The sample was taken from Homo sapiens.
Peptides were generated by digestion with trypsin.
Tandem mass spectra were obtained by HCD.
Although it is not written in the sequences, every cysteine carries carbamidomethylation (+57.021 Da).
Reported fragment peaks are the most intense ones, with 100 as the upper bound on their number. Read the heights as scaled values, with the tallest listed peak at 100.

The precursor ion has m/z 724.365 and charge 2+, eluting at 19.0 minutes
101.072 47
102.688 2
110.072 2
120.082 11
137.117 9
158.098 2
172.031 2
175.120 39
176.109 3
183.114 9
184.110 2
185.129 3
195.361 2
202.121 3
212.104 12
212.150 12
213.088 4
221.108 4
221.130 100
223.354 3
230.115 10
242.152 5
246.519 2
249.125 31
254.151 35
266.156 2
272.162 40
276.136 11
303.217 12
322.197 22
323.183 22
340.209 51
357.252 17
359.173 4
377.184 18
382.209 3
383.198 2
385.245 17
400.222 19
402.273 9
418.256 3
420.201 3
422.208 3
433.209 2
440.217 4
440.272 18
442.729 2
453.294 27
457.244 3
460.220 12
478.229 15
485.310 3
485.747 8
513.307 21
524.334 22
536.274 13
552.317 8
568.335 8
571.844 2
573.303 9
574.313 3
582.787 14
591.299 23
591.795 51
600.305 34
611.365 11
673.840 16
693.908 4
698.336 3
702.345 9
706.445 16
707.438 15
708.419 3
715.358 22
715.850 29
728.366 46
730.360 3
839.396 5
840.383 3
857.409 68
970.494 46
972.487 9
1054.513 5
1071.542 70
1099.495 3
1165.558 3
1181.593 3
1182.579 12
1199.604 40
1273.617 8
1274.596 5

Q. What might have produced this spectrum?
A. TFQTLECQHKR
How sure: confident, 99%
Could also be: n/a

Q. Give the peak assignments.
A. 101.072 -> Imm-Q, 110.072 -> Imm-H, 120.082 -> Imm-F, 175.120 -> y1, 202.121 -> int(QT-CO), 212.104 -> int(QT-H2O), 221.130 -> a2, 230.115 -> int(QT), 249.125 -> b2, 276.136 -> int(FQ), 303.217 -> y2, 359.173 -> b3-H2O, 377.184 -> b3, 420.201 -> y6-H2O^2, 440.272 -> y3, 460.220 -> b4-H2O, 478.229 -> b4, 485.747 -> y7^2, 536.274 -> y8^2, 568.335 -> y4, 573.303 -> b5-H2O, 591.299 -> y9-H2O^2, 591.795 -> y9-NH3^2, 600.305 -> y9^2, 673.840 -> y10^2, 702.345 -> b6-H2O, 715.358 -> parent-H2O^2, 715.850 -> parent-NH3^2, 728.366 -> y5, 839.396 -> y6-H2O, 840.383 -> y6-NH3, 857.409 -> y6, 970.494 -> y7, 1054.513 -> y8-NH3, 1071.542 -> y8, 1181.593 -> y9-H2O, 1182.579 -> y9-NH3, 1199.604 -> y9, 1273.617 -> b10

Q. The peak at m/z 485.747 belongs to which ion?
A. At m/z 485.747 the ion is y7^2, which denotes the last 7 residues (LECQHKR), charge 2+.

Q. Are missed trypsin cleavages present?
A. 1 altogether: after K10.

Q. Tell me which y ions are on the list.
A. y1, y2, y3, y4, y5, y6, y7, y8, y9 and y10.

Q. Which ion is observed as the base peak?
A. Ion: a2. m/z: 221.130. Corresponds to the first 2 residues (TF), charge 1+, minus CO.